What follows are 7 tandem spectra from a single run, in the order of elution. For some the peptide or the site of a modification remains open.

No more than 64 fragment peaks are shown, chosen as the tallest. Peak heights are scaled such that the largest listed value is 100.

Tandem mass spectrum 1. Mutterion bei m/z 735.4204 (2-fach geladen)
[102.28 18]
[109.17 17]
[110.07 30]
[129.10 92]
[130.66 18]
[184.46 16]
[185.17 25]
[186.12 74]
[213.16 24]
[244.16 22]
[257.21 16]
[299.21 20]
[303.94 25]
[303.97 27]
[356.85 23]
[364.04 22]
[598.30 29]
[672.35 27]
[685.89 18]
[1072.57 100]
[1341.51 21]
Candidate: KGTSFHLITSLHK with an M+1 precursor
Probability: 30%
Other candidates: none in contention
Fragment assignments:
[102.28 18] ?
[109.17 17] ?
[110.07 30] imm. H
[129.10 92] y1-H2O
[130.66 18] ?
[184.46 16] ?
[185.17 25] ?
[186.12 74] b2
[213.16 24] ?
[244.16 22] ?
[257.21 16] ?
[299.21 20] ?
[303.94 25] ?
[303.97 27] ?
[356.85 23] ?
[364.04 22] ?
[598.30 29] ?
[672.35 27] ?
[685.89 18] ?
[1072.57 100] b10
[1341.51 21] ?

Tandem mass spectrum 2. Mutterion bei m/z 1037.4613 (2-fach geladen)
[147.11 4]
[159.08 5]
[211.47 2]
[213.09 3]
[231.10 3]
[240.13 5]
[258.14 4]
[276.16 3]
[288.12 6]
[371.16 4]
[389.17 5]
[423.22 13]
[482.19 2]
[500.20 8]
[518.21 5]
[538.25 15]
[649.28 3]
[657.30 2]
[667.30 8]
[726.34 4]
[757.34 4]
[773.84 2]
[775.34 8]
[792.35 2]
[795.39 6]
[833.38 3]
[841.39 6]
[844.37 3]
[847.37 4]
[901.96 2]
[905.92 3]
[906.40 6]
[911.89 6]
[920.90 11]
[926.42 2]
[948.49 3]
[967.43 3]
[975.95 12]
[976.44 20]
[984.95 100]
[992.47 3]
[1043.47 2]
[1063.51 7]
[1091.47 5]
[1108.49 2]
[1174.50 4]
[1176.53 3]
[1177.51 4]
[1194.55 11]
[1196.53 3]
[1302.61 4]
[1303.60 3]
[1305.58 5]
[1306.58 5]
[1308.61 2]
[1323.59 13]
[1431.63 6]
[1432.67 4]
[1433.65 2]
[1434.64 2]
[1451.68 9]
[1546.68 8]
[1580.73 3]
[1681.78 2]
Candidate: SAETEKEMANM[Carbamidomethyl]KEDFEK
Probability: 55%
Other candidates: SAETEKEM[Carbamidomethyl]ANMKEDFEK (prob. 15%); SAETEKEMANMK[Carbamidomethyl]EDFEK (prob. 5%)
Localization is not certain.
Fragment assignments for the first candidate:
[147.11 4] y1
[159.08 5] b2
[211.47 2] ?
[213.09 3] int. ET-H2O
[231.10 3] int. ET
[240.13 5] ?
[258.14 4] y2-H2O
[276.16 3] y2
[288.12 6] b3
[371.16 4] b4-H2O
[389.17 5] b4
[423.22 13] y3
[482.19 2] ?
[500.20 8] b5-H2O
[518.21 5] b5
[538.25 15] y4
[649.28 3] y5-H2O
[657.30 2] ?
[667.30 8] y5
[726.34 4] ?
[757.34 4] b7-H2O
[773.84 2] ?
[775.34 8] b7
[792.35 2] ?
[795.39 6] y6
[833.38 3] ?
[841.39 6] ?
[844.37 3] ?
[847.37 4] ?
[901.96 2] ?
[905.92 3] ?
[906.40 6] ?
[911.89 6] ?
[920.90 11] ?
[926.42 2] ?
[948.49 3] ?
[967.43 3] ?
[975.95 12] ?
[976.44 20] ?
[984.95 100] ?
[992.47 3] ?
[1043.47 2] ?
[1063.51 7] ?
[1091.47 5] b10
[1108.49 2] ?
[1174.50 4] ?
[1176.53 3] ?
[1177.51 4] ?
[1194.55 11] ?
[1196.53 3] ?
[1302.61 4] ?
[1303.60 3] ?
[1305.58 5] ?
[1306.58 5] ?
[1308.61 2] ?
[1323.59 13] ?
[1431.63 6] ?
[1432.67 4] ?
[1433.65 2] ?
[1434.64 2] ?
[1451.68 9] ?
[1546.68 8] ?
[1580.73 3] ?
[1681.78 2] ?

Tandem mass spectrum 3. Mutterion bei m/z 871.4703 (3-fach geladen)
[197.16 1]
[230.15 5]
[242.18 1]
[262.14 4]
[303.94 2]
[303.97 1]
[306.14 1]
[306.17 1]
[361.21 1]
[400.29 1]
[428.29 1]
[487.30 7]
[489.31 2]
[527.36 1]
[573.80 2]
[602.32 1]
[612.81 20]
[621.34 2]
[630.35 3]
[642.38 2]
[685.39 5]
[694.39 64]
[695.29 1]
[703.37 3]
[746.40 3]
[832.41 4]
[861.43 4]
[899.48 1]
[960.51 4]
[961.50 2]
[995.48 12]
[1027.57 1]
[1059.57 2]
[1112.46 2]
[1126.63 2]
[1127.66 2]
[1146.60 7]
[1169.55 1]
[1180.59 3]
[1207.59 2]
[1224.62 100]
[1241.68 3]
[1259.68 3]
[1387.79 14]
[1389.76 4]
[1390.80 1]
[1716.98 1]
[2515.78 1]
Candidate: unassigned

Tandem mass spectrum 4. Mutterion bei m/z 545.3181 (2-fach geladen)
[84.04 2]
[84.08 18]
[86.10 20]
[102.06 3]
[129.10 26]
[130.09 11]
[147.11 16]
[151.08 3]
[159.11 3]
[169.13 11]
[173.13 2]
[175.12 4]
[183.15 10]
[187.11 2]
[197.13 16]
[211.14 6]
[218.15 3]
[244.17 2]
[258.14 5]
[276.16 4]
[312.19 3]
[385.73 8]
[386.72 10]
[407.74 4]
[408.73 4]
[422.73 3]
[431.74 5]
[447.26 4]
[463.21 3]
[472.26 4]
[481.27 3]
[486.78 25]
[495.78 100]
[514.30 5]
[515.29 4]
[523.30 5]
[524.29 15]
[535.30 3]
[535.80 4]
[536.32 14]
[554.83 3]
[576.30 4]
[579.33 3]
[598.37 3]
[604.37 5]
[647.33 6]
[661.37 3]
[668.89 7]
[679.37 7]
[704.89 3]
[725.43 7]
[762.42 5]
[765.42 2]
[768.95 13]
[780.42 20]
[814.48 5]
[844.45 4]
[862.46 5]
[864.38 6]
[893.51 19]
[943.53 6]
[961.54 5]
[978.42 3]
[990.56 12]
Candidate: unknown

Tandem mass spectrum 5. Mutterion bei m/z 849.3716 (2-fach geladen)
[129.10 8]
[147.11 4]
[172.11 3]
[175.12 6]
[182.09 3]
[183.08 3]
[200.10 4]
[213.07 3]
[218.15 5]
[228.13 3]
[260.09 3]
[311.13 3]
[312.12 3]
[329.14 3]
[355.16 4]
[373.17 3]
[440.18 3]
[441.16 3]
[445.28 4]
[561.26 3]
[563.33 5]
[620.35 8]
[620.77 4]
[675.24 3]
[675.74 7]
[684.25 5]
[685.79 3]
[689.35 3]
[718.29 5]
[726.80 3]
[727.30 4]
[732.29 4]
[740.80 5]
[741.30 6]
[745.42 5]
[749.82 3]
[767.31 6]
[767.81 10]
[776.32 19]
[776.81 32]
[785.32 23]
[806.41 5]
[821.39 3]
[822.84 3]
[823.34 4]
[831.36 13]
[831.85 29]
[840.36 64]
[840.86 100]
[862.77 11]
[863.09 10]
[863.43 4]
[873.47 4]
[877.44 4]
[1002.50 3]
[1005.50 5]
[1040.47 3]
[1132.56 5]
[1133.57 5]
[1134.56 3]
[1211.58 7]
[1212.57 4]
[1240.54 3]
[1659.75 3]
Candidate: QAEEAEEQSNVNLAK and a potassium ion in place of a proton (+37.956 Da), position not fixed by the fragments
Probability: 90%
Other candidates: none in contention
Fragment assignments:
[129.10 8] y1-H2O
[147.11 4] y1
[172.11 3] a2
[175.12 6] ?
[182.09 3] b2-H2O
[183.08 3] b2-NH3
[200.10 4] b2
[213.07 3] ?
[218.15 5] y2
[228.13 3] int. NL
[260.09 3] ?
[311.13 3] b3-H2O
[312.12 3] b3-NH3
[329.14 3] b3
[355.16 4] ?
[373.17 3] ?
[440.18 3] b4-H2O
[441.16 3] b4-NH3
[445.28 4] y4
[561.26 3] ?
[563.33 5] ?
[620.35 8] ?
[620.77 4] y11 2+
[675.24 3] ?
[675.74 7] ?
[684.25 5] ?
[685.79 3] ?
[689.35 3] ?
[718.29 5] ?
[726.80 3] ?
[727.30 4] ?
[732.29 4] ?
[740.80 5] ?
[741.30 6] y13-NH3 2+
[745.42 5] y7
[749.82 3] y13 2+
[767.31 6] ?
[767.81 10] ?
[776.32 19] ?
[776.81 32] ?
[785.32 23] ?
[806.41 5] ?
[821.39 3] ?
[822.84 3] ?
[823.34 4] ?
[831.36 13] ?
[831.85 29] ?
[840.36 64] precursor-H2O 2+
[840.86 100] precursor-NH3 2+
[862.77 11] ?
[863.09 10] ?
[863.43 4] ?
[873.47 4] y8
[877.44 4] ?
[1002.50 3] ?
[1005.50 5] ?
[1040.47 3] ?
[1132.56 5] ?
[1133.57 5] ?
[1134.56 3] ?
[1211.58 7] ?
[1212.57 4] ?
[1240.54 3] y11
[1659.75 3] ?

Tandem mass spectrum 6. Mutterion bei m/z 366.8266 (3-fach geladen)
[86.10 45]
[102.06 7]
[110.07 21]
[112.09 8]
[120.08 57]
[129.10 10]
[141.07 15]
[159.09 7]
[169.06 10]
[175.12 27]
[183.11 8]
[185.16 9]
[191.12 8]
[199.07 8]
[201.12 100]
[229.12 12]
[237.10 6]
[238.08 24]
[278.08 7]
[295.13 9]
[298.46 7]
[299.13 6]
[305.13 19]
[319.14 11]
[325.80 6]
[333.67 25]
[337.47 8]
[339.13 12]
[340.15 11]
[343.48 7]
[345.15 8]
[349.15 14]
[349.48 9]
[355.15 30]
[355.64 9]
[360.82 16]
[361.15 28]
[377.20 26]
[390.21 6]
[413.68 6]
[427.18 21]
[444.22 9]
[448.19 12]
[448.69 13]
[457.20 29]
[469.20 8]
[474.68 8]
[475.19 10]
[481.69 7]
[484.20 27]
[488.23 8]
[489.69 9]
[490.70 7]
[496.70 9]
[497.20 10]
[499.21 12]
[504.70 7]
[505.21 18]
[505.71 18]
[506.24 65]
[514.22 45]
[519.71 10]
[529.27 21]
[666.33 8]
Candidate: ANSEVAQWR plus a calcium ion in place of two protons (+37.947 Da), site not determined
Probability: 90%
Other candidates: none in contention
Fragment assignments:
[86.10 45] ?
[102.06 7] ?
[110.07 21] ?
[112.09 8] imm. R-NH3
[120.08 57] ?
[129.10 10] ?
[141.07 15] ?
[159.09 7] imm. W
[169.06 10] b2-NH3
[175.12 27] y1
[183.11 8] ?
[185.16 9] ?
[191.12 8] ?
[199.07 8] ?
[201.12 100] ?
[229.12 12] ?
[237.10 6] ?
[238.08 24] ?
[278.08 7] ?
[295.13 9] ?
[298.46 7] ?
[299.13 6] ?
[305.13 19] y7 3+
[319.14 11] ?
[325.80 6] ?
[333.67 25] ?
[337.47 8] ?
[339.13 12] ?
[340.15 11] ?
[343.48 7] ?
[345.15 8] ?
[349.15 14] ?
[349.48 9] ?
[355.15 30] ?
[355.64 9] ?
[360.82 16] precursor-H2O 3+
[361.15 28] precursor-NH3 3+
[377.20 26] ?
[390.21 6] ?
[413.68 6] y6 2+
[427.18 21] ?
[444.22 9] ?
[448.19 12] y7-H2O 2+
[448.69 13] y7-NH3 2+
[457.20 29] y7 2+
[469.20 8] ?
[474.68 8] ?
[475.19 10] ?
[481.69 7] ?
[484.20 27] ?
[488.23 8] ?
[489.69 9] ?
[490.70 7] ?
[496.70 9] ?
[497.20 10] ?
[499.21 12] ?
[504.70 7] ?
[505.21 18] y8-H2O 2+
[505.71 18] y8-NH3 2+
[506.24 65] ?
[514.22 45] y8 2+
[519.71 10] ?
[529.27 21] ?
[666.33 8] ?

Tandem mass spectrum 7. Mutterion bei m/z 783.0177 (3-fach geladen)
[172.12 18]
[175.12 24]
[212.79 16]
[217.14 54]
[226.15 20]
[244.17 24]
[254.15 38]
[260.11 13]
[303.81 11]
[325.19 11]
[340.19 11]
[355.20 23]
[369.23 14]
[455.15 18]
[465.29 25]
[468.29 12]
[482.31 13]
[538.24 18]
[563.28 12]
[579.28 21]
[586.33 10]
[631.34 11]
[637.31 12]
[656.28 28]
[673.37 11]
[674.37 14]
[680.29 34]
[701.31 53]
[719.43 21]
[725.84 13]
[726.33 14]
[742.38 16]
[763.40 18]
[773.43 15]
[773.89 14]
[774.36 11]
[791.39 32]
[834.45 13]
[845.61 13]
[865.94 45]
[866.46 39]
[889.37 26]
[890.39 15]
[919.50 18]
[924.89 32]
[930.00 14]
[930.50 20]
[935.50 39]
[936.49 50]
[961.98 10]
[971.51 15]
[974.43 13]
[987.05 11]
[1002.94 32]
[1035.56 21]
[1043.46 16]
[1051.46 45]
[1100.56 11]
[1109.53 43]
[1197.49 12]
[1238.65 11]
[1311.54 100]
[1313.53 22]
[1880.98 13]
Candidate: MLPGVAGNSAHPGSFQDSGC[Carbamidomethyl]SNR with an M+1 precursor
Probability: 90%
Other candidates: none in contention
Elemental formula: C95H148N32O34S2
Explained intensity: 35%
Fragment assignments:
[172.12 18] ?
[175.12 24] y1
[212.79 16] ?
[217.14 54] a2
[226.15 20] ?
[244.17 24] ?
[254.15 38] int. PGV
[260.11 13] y4-NH3 2+
[303.81 11] ?
[325.19 11] int. PGVA
[340.19 11] ?
[355.20 23] ?
[369.23 14] ?
[455.15 18] ?
[465.29 25] ?
[468.29 12] ?
[482.31 13] ?
[538.24 18] ?
[563.28 12] ?
[579.28 21] ?
[586.33 10] ?
[631.34 11] ?
[637.31 12] ?
[656.28 28] y12 2+
[673.37 11] ?
[674.37 14] ?
[680.29 34] y6
[701.31 53] y21 3+
[719.43 21] ?
[725.84 13] ?
[726.33 14] ?
[742.38 16] ?
[763.40 18] ?
[773.43 15] ?
[773.89 14] ?
[774.36 11] ?
[791.39 32] ?
[834.45 13] ?
[845.61 13] ?
[865.94 45] ?
[866.46 39] ?
[889.37 26] y17 2+
[890.39 15] ?
[919.50 18] ?
[924.89 32] y18 2+
[930.00 14] ?
[930.50 20] ?
[935.50 39] ?
[936.49 50] ?
[961.98 10] ?
[971.51 15] ?
[974.43 13] y19 2+
[987.05 11] ?
[1002.94 32] y20 2+
[1035.56 21] ?
[1043.46 16] ?
[1051.46 45] y21 2+
[1100.56 11] ?
[1109.53 43] ?
[1197.49 12] ?
[1238.65 11] ?
[1311.54 100] y12
[1313.53 22] ?
[1880.98 13] ?

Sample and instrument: The specimen is from Mus musculus. The study examines brain proteome changes in a creatine transporter (Slc6a8) knockout mouse model of creatine transporter deficiency and the effect of intranasal dodecyl creatine ester treatment. Label-free proteomics was done on cortex, hippocampus, cerebellum, brain stem and muscle from wild-type, vehicle-treated knockout and treated knockout mice (8 per group). This run set holds vehicle-treated knockout and wild-type mice. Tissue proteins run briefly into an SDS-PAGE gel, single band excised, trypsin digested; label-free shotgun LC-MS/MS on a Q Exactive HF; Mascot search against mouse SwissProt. The digestion used trypsin. The fragmentation method was HCD, and the measurements were made on Q Exactive HF.